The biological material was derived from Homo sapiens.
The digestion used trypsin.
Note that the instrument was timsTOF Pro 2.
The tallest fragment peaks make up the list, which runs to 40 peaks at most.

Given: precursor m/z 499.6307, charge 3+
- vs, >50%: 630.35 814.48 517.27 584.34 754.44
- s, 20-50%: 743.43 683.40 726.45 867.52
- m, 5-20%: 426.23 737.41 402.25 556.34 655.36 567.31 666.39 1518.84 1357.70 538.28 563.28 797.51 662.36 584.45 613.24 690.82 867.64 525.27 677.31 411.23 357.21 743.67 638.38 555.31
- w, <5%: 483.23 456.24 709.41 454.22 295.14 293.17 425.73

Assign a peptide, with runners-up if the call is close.
KLDNLVAILDINR
Assignment confidence: confident

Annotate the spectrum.
y(5) = 630.35, y(7) = 814.48, y(4) = 517.27, b(5) = 584.34, b(7) = 754.44, y(6) = 743.43, b(6) = 683.40, a(7) = 726.45, b(8) = 867.52, b(7)-NH3 = 737.41, y(3) = 402.25, b(5)-NH3 = 567.31, b(6)-NH3 = 666.39, b(3) = 357.21, internal LDNL = 456.24, b(4)-NH3 = 454.22